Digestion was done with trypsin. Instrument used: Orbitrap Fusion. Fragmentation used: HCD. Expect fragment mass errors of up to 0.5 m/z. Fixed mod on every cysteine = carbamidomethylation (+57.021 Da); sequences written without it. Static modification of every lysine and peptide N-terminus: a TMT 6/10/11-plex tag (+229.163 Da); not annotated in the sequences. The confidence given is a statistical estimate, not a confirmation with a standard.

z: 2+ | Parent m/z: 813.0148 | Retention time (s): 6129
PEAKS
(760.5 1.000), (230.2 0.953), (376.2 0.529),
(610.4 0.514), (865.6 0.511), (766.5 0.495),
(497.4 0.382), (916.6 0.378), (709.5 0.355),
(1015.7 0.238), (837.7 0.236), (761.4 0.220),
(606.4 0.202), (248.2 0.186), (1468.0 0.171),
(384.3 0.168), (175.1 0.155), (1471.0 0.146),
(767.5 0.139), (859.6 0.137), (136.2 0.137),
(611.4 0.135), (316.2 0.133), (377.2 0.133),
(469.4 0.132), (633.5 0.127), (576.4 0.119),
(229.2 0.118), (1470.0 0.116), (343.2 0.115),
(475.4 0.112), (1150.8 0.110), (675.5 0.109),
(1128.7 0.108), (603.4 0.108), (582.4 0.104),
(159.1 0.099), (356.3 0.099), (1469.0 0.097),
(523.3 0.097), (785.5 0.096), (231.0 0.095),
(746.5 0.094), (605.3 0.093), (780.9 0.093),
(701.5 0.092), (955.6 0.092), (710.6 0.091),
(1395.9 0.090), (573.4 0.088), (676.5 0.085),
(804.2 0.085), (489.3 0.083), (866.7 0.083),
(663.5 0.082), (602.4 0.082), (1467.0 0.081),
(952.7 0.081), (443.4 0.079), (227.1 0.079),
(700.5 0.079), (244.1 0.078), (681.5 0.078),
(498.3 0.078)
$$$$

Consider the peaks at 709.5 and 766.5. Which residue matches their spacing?
The peaks are 57.0 apart, matching glycine (G) with residue mass 57.0.

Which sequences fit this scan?
PGLLVGVPGMVK
Match probability: 0.99

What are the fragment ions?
{"a2": 356.3, "y1": 376.2, "y1 isotope": 377.2, "b2": 384.3, "a3": 469.4, "y2": 475.4, "b3": 497.4, "b3 isotope": 498.3, "a4": 582.4, "y3": 606.4, "b4": 610.4, "b4 isotope": 611.4, "y4": 663.5, "a5": 681.5, "b5": 709.5, "b5 isotope": 710.6, "y5": 760.5, "y5 isotope": 761.4, "b6": 766.5, "b6 isotope": 767.5, "parent-H2O++": 804.2, "y6": 859.6, "b7": 865.6, "b7 isotope": 866.7, "y7": 916.6, "y8": 1015.7, "y9": 1128.7, "b10": 1150.8}

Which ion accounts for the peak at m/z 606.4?
m/z 606.4 = y3; the last 3 residues (MVK), charge 1+.